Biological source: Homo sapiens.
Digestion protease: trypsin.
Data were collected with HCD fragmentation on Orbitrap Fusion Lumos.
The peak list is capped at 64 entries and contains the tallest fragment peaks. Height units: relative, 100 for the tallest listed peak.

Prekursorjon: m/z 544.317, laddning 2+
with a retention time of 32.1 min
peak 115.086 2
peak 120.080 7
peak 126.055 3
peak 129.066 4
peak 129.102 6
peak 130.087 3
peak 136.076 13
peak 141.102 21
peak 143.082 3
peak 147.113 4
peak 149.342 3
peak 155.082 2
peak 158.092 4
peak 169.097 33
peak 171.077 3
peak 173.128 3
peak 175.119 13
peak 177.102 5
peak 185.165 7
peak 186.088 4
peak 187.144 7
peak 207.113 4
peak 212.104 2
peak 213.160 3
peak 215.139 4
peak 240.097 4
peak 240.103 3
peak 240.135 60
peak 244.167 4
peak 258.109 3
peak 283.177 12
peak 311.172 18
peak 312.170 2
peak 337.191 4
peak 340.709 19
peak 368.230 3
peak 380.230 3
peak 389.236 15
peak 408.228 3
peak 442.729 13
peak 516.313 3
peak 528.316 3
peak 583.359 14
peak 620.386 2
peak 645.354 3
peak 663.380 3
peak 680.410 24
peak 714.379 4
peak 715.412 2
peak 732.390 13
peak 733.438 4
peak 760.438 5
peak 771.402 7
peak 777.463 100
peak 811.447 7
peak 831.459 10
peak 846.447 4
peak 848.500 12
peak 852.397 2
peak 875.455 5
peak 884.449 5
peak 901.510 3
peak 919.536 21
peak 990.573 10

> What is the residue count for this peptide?
11 residues.

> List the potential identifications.
* PAAAPPPTPLR (99%)

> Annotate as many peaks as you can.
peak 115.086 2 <int(AA-CO)>
peak 120.080 7 <?>
peak 126.055 3 <?>
peak 129.066 4 <?>
peak 129.102 6 <?>
peak 130.087 3 <?>
peak 136.076 13 <?>
peak 141.102 21 <a2>
peak 143.082 3 <int(AA)>
peak 147.113 4 <?>
peak 149.342 3 <?>
peak 155.082 2 <?>
peak 158.092 4 <y1-NH3>
peak 169.097 33 <b2>
peak 171.077 3 <?>
peak 173.128 3 <?>
peak 175.119 13 <y1>
peak 177.102 5 <?>
peak 185.165 7 <?>
peak 186.088 4 <?>
peak 187.144 7 <?>
peak 207.113 4 <?>
peak 212.104 2 <?>
peak 213.160 3 <?>
peak 215.139 4 <?>
peak 240.097 4 <?>
peak 240.103 3 <?>
peak 240.135 60 <b3>
peak 244.167 4 <?>
peak 258.109 3 <?>
peak 283.177 12 <y5-H2O++>
peak 311.172 18 <b4>
peak 312.170 2 <?>
peak 337.191 4 <?>
peak 340.709 19 <y6++>
peak 368.230 3 <y3-NH3>
peak 380.230 3 <y7-H2O++>
peak 389.236 15 <y7++>
peak 408.228 3 <b5>
peak 442.729 13 <?>
peak 516.313 3 <?>
peak 528.316 3 <?>
peak 583.359 14 <y5>
peak 620.386 2 <?>
peak 645.354 3 <?>
peak 663.380 3 <y6-NH3>
peak 680.410 24 <y6>
peak 714.379 4 <?>
peak 715.412 2 <?>
peak 732.390 13 <?>
peak 733.438 4 <?>
peak 760.438 5 <y7-NH3>
peak 771.402 7 <?>
peak 777.463 100 <y7>
peak 811.447 7 <?>
peak 831.459 10 <?>
peak 846.447 4 <?>
peak 848.500 12 <y8>
peak 852.397 2 <?>
peak 875.455 5 <?>
peak 884.449 5 <?>
peak 901.510 3 <?>
peak 919.536 21 <y9>
peak 990.573 10 <y10>

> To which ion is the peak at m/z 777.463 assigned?
m/z 777.463 represents y7, namely the last 7 residues (PPPTPLR), charge 1+.